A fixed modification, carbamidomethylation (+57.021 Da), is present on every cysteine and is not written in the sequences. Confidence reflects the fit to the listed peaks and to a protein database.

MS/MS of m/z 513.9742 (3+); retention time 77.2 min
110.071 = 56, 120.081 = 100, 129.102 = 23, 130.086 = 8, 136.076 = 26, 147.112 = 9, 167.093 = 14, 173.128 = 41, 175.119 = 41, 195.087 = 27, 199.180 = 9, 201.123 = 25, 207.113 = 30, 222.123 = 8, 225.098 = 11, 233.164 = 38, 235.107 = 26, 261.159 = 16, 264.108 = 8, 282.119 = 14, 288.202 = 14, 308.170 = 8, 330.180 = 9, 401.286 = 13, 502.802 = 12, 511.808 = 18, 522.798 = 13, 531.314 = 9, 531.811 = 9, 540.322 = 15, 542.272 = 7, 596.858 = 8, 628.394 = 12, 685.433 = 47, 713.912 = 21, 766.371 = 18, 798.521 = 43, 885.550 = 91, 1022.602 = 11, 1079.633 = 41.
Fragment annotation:
* 175.119 = y1 +R
* 288.202 = y2 +I
* 401.286 = y3 +I
* 685.433 = y6 +GNL
* 798.521 = y7 +L
* 885.550 = y8 +S
* 1022.602 = y9 +H
* 511.808 = y9(2+)
* 1079.633 = y10 +G
* 540.322 = y10(2+)
* 596.858 = y11(2+) +I
* 713.912 = y13(2+) +SF
* 201.123 = b2 +IS
* 502.802 = y9-H2O(2+)
* 531.314 = y10-H2O(2+)
* 531.811 = y10-NH3(2+)
* 330.180 = b3-H2O
* 173.128 = a2
* 167.093 = internal GH-CO
* 195.087 = internal GH
* 207.113 = internal SF-CO
* 225.098 = internal HS
* 233.164 = internal FI-CO
* 235.107 = internal SF
* 261.159 = internal FI
* 264.108 = internal GHS-H2O
* 282.119 = internal GHS
* 308.170 = internal IGH
* 110.071 = imm(H)
* 120.081 = imm(F)
Best hit: ISFIGHSLGNLIIR
Assignment confidence: probable
Other contenders: ISFIGHSLGNIIIR (outside chance)
Mass alone cannot separate the I and L versions.
Modifications: none; Molecular formula: C71H118N20O18; Monoisotopic mass: 1538.8933 Da; Mass error: +4.8 ppm; Intensity explained: 86%; Cleavages seen: 11 of 13; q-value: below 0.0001; Order not fixed by the main ion series: G9-L11

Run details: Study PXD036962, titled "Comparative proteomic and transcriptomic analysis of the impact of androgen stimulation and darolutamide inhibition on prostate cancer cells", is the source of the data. Sample from Homo sapiens. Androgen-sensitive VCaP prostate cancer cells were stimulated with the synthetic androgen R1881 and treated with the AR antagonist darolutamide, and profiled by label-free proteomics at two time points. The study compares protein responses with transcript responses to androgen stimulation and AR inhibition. The sample: strain: VCaP; material: prostate cancer cell line. The digestion used trypsin. Precursors were fragmented using HCD; instrument: Q Exactive Plus.